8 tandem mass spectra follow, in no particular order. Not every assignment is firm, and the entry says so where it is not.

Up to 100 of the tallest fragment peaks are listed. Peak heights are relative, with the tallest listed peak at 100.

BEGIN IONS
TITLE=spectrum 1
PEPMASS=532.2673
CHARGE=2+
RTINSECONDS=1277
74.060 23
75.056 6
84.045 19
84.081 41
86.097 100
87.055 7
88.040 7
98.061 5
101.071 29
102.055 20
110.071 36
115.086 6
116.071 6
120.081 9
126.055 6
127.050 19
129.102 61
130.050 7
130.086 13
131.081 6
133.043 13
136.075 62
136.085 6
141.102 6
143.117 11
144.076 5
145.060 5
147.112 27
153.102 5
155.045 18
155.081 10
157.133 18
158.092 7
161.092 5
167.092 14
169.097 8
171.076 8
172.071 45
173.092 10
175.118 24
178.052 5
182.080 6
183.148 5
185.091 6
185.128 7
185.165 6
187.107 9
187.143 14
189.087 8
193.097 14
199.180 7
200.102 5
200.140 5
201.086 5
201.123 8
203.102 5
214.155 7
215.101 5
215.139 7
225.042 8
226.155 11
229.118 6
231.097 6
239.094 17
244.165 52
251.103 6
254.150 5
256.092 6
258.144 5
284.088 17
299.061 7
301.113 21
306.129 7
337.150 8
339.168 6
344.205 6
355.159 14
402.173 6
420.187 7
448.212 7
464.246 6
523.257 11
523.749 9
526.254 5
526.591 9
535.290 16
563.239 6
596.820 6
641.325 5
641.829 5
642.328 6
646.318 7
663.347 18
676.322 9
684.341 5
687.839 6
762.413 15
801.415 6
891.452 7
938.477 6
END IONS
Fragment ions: 147.112 y1, 244.165 y2, 464.246 y4, 535.290 y5, 663.347 y6, 762.413 y7, 891.452 y8, 172.071 b2, 301.113 b3, 129.102 y1-H2O, 130.086 y1-NH3, 226.155 y2-H2O, 646.318 y6-NH3, 155.045 b2-NH3, 284.088 b3-NH3, 144.076 a2, 420.187 internal QAGY, 84.045 immonium E-H2O, 84.081 immonium K-NH3, 87.055 immonium N, 101.071 immonium Q, 102.055 immonium E, 136.075 immonium Y
Ranked matches:
- GNEVQAGYPK selected as M+1: 99%
Modified residues: none; Cleavages seen: 7 of 9

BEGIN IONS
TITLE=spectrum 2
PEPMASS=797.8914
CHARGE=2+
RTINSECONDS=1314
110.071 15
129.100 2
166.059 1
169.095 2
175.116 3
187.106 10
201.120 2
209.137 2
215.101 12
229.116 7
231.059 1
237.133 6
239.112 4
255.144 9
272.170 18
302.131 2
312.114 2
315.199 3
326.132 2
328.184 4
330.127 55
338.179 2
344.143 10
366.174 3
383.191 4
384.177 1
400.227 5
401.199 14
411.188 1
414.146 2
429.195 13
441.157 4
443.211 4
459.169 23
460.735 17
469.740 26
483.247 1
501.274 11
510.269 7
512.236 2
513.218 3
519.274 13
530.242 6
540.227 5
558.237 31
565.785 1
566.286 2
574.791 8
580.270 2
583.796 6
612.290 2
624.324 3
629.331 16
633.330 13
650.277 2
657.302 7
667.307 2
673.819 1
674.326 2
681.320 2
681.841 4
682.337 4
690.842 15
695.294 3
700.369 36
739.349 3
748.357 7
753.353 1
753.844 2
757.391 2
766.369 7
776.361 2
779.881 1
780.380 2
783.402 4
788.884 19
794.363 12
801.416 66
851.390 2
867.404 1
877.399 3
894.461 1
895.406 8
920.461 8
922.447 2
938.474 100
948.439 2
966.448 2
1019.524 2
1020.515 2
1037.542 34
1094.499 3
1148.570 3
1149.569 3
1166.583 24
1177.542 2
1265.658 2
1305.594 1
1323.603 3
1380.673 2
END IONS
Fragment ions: 175.116 y1, 272.170 y2, 400.227 y3, 501.274 y4, 629.331 y5, 700.369 y6, 801.416 y7, 938.474 y8, 469.740 y8++, 1037.542 y9, 519.274 y9++, 1166.583 y10, 583.796 y10++, 1265.658 y11, 633.330 y11++, 1380.673 y12, 690.842 y12++, 748.357 y13++, 215.101 b2, 330.127 b3, 429.195 b4, 558.237 b5, 657.302 b6, 794.363 b7, 895.406 b8, 966.448 b9, 1094.499 b10, 1323.603 b12, 255.144 y2-NH3, 783.402 y7-H2O, 920.461 y8-H2O, 460.735 y8-H2O++, 1019.524 y9-H2O, 1020.515 y9-NH3, 510.269 y9-H2O++, 1148.570 y10-H2O, 574.791 y10-H2O++, 624.324 y11-H2O++, 681.841 y12-H2O++, 739.349 y13-H2O++, 312.114 b3-H2O, 411.188 b4-H2O, 540.227 b5-H2O, 877.399 b8-H2O, 948.439 b9-H2O, 1177.542 b11-H2O, 1305.594 b12-H2O, 187.106 a2, 302.131 a3, 401.199 a4, 530.242 a5, 766.369 a7, 788.884 prec-H2O++, 201.120 internal VE-CO, 209.137 internal VH-CO, 229.116 internal VE, 231.059 internal DD, 237.133 internal VH, 239.112 internal HT, 326.132 internal DVE-H2O, 328.184 internal VEV, 338.179 internal VHT, 344.143 internal DVE, 366.174 internal EVH, 443.211 internal DVEV, 459.169 internal DDVE, 110.071 immonium H, 682.337 y12-H2O++ isotope, 1149.569 y10-H2O isotope
Ranked matches:
- VDDVEVHTAQTQPR: 99%
Modified residues: none; Cleavages seen: 13 of 13

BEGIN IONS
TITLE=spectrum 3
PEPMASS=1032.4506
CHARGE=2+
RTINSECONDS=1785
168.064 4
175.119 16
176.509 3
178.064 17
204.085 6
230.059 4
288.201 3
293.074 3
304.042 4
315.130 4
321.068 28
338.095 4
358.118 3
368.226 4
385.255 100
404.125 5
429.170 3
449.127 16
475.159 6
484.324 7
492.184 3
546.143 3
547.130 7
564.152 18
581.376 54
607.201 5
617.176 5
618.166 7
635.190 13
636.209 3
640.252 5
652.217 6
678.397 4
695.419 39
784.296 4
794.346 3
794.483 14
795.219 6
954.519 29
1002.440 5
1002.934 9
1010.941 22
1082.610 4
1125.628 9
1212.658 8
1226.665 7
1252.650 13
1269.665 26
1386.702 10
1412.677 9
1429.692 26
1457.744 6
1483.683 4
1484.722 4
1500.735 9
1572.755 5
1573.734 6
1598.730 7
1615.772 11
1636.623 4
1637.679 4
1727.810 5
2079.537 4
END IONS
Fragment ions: 175.119 y1, 288.201 y2, 385.255 y3, 484.324 y4, 581.376 y5, 695.419 y6, 794.483 y7, 954.519 y8, 1125.628 y9, 1212.658 y10, 1269.665 y11, 1429.692 y12, 1500.735 y13, 1615.772 y14, 321.068 b2, 449.127 b3, 564.152 b4, 635.190 b5, 795.219 b6, 368.226 y3-NH3, 678.397 y6-NH3, 1252.650 y11-NH3, 1412.677 y12-NH3, 1598.730 y14-NH3, 546.143 b4-H2O, 547.130 b4-NH3, 617.176 b5-H2O, 618.166 b5-NH3, 293.074 a2, 315.130 internal QDA, 404.125 internal C[+57.0215]QD, 475.159 internal C[+57.0215]QDA
Ranked matches:
- C[+57.0215]C[+57.0215]QDAC[+57.0215]GSK[+43.0058]C[+57.0215]VNPVPIR: 90%
Modified residues: carbamidomethylation on C1, carbamidomethylation on C2, carbamidomethylation on C6, carbamylation on K9 and carbamidomethylation on C10; Cleavages seen: 15 of 16

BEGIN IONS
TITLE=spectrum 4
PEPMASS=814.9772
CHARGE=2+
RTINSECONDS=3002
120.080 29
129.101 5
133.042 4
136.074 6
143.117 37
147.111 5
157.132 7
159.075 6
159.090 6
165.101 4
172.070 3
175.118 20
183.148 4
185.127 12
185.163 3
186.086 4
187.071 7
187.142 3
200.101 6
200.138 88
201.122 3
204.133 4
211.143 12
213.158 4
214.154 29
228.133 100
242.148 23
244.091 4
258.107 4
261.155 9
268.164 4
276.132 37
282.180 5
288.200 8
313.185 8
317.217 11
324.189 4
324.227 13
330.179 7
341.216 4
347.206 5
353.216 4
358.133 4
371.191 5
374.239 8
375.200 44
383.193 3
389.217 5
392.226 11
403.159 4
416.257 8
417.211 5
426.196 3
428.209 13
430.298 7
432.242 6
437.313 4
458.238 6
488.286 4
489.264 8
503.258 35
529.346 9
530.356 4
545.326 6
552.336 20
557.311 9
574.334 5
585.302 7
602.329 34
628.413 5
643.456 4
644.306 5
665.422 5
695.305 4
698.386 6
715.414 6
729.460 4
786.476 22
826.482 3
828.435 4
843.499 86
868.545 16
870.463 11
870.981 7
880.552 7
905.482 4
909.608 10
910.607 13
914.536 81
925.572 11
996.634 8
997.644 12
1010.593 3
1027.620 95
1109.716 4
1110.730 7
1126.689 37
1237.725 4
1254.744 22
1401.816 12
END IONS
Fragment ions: 175.118 y1, 288.200 y2, 416.257 y3, 529.346 y4, 628.413 y5, 729.460 y6, 786.476 y7, 843.499 y8, 914.536 y9, 1027.620 y10, 1126.689 y11, 1254.744 y12, 1401.816 y13, 228.133 b2, 375.200 b3, 503.258 b4, 602.329 b5, 715.414 b6, 826.482 y8-NH3, 1010.593 y10-NH3, 1237.725 y12-NH3, 585.302 b5-NH3, 698.386 b6-NH3, 200.138 a2, 347.206 a3, 574.334 a5, 157.132 internal LA-CO, 159.075 internal GT, 185.127 internal LA, 185.163 internal VL-CO, 186.086 internal AGG, 201.122 internal TV, 213.158 internal VL, 214.154 internal LQ-CO, 242.148 internal LQ, 276.132 internal FQ, 341.216 internal QVL, 389.217 internal LFQ, 488.286 internal LFQV, 120.080 immonium F
Ranked matches:
- [+57.0215]-GLFQVLAGGTVLQLR: 70%

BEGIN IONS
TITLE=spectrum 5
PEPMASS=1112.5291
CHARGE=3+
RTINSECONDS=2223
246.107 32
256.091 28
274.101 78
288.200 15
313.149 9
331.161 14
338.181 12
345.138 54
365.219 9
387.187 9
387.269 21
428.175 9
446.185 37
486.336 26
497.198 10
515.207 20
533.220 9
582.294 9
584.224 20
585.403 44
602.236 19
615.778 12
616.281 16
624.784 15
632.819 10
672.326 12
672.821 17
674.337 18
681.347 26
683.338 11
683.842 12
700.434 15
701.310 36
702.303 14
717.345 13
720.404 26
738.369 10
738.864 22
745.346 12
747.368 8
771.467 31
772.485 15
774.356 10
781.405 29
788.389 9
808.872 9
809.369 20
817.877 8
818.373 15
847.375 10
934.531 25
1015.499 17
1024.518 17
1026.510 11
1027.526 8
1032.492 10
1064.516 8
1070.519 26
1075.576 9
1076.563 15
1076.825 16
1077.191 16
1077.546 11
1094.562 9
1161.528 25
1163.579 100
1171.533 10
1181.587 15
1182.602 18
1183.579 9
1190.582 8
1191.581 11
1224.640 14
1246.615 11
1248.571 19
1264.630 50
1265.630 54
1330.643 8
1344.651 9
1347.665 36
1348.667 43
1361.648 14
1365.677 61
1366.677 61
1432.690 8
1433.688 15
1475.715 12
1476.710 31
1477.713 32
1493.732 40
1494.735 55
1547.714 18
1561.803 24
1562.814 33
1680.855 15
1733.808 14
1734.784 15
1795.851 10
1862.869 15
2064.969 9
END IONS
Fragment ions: no assignments
Ranked matches: unidentified

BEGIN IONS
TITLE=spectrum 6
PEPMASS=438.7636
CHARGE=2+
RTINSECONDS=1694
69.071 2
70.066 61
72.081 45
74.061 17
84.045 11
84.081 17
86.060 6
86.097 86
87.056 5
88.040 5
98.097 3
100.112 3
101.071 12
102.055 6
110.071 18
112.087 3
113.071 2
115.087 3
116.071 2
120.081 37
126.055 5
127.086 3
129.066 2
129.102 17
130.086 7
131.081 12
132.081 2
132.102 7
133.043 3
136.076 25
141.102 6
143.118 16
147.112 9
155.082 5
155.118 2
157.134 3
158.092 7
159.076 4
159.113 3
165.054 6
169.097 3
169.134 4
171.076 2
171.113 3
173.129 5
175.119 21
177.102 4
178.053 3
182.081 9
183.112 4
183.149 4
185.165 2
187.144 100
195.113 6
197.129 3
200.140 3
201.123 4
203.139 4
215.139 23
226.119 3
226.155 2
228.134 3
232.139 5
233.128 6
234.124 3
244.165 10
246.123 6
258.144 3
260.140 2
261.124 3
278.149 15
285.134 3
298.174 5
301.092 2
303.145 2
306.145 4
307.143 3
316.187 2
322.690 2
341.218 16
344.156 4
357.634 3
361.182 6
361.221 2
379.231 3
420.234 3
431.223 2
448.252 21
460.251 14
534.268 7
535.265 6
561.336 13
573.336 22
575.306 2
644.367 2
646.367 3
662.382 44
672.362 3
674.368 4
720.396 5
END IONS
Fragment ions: 147.112 y1, 448.252 y4, 561.336 y5, 662.382 y6, 215.139 b2, 316.187 b3, 129.102 y1-H2O, 130.086 y1-NH3, 431.223 y4-NH3, 644.367 y6-H2O, 322.690 y6-H2O++, 379.231 y7-H2O++, 197.129 b2-H2O, 298.174 b3-H2O, 74.061 a1, 187.144 a2, 84.081 immonium K-NH3, 86.097 immonium L/I
Ranked matches:
- TLTIMLGK: 90%
Modified residues: none; Cleavages seen: 4 of 7

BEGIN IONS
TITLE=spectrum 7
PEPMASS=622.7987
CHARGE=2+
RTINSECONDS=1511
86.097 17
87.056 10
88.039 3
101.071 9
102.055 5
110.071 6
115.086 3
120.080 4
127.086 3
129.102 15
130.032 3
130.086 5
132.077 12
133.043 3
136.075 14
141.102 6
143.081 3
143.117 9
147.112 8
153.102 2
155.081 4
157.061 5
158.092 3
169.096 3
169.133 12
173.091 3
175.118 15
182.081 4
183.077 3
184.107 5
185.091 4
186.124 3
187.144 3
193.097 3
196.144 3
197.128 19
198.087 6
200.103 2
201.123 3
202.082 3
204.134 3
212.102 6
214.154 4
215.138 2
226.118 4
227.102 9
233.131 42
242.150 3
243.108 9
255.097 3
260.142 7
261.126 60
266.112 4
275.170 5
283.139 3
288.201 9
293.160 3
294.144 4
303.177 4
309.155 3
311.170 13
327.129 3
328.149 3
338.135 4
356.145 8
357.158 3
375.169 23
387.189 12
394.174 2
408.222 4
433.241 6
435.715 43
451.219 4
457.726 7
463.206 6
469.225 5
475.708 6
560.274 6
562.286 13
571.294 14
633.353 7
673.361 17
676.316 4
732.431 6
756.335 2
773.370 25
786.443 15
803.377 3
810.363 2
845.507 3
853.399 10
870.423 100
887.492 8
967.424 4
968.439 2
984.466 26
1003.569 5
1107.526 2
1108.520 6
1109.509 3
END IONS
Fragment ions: 175.118 y1, 303.177 y2, 463.206 y3, 676.316 y5, 773.370 y6, 387.189 y6++, 870.423 y7, 435.715 y7++, 984.466 y8, 261.126 b2, 375.169 b3, 158.092 y1-NH3, 853.399 y7-NH3, 197.128 b2-CH4SO, 311.170 b3-CH4SO, 357.158 b3-H2O, 408.222 b4-CH4SO, 233.131 a2, 184.107 internal NP-CO, 212.102 internal NP, 309.155 internal NPP, 86.097 immonium L/I, 87.056 immonium N, 101.071 immonium Q, 133.043 immonium C(cam)
Ranked matches:
- M[+15.9949]LNPPNVC[+57.0215]QR: 99%
Modified residues: oxidation on M1 and carbamidomethylation on C8; Cleavages seen: 7 of 9

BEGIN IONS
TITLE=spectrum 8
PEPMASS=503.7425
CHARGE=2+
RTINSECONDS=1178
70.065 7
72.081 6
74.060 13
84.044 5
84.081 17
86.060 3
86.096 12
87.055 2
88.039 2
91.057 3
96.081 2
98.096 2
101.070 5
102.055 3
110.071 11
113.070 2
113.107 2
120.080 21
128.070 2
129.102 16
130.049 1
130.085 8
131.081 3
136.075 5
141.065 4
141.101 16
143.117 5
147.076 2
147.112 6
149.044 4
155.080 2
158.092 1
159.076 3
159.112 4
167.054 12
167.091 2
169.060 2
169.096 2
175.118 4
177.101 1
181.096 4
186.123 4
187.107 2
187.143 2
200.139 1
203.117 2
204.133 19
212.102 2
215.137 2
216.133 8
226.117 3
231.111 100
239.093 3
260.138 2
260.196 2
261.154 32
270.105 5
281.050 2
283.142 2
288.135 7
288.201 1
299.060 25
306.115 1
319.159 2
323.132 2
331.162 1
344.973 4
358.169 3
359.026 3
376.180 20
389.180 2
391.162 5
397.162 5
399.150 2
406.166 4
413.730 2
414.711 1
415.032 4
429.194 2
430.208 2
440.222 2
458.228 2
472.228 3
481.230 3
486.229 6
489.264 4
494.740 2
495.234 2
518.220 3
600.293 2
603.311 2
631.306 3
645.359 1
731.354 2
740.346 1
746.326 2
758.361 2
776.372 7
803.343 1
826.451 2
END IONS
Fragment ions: no assignments
Ranked matches: unidentified

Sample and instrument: For digestion, trypsin was used. Acquired on Q Exactive with HCD.